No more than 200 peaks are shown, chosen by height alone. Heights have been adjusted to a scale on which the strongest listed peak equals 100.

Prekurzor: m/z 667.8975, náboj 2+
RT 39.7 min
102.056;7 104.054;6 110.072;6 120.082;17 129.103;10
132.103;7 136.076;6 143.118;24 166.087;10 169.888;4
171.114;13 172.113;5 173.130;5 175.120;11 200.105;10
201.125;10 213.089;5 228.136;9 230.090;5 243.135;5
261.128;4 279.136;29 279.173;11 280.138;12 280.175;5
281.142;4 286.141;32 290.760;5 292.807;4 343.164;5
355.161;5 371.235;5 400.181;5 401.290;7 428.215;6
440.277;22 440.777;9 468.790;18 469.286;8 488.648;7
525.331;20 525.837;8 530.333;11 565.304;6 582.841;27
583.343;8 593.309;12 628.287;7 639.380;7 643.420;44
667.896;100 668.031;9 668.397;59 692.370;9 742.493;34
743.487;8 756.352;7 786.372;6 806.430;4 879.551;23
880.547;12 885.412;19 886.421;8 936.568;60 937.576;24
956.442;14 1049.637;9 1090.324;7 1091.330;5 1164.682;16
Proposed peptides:
- GIDIGHVLEIIR - 0.99
Monoisotopic mass: 1333.7718 Da; Error: +6.5 ppm; Matched intensity: 63%; Cleavages seen: 10 of 11; Precursor neutral mass: 1333.780 Da; Cleavage: one end was not made by the enzyme; Residues whose order the peaks leave open: none
Peak identities:
mz,ion
102.056,immonium E
110.072,immonium H
143.118,a_2
171.114,b_2
175.120,y_1
243.135,internal LE
286.141,b_3
401.290,y_3
440.277,y_7(2+)
440.777,y_7(2+)+i
468.790,y_8(2+)
525.331,y_9(2+)
530.333,y_4
582.841,y_10(2+)
583.343,y_10(2+)+i
593.309,b_6
639.380,y_11(2+)
643.420,y_5
667.896,precursor(2+)
668.397,precursor(2+)+i
692.370,b_7
742.493,y_6
879.551,y_7
936.568,y_8
937.576,y_8+i
1164.682,y_10

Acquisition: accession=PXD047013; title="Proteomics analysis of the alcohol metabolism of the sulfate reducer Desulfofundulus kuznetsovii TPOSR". The sample is from Desulfofundulus sp. TPOSR. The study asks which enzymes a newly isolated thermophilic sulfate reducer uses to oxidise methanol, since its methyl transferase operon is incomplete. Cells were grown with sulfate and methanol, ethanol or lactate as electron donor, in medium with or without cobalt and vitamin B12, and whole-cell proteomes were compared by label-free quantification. Sample details: strain: TPOSR (DSM 110707); genome: GCF_011393055.1; material: cells; treatment: methanol (20 mM) as electron donor; time: mid-exponential phase. Digested with trypsin. The instrument was Orbitrap Exploris 480, and the fragmentation method was HCD.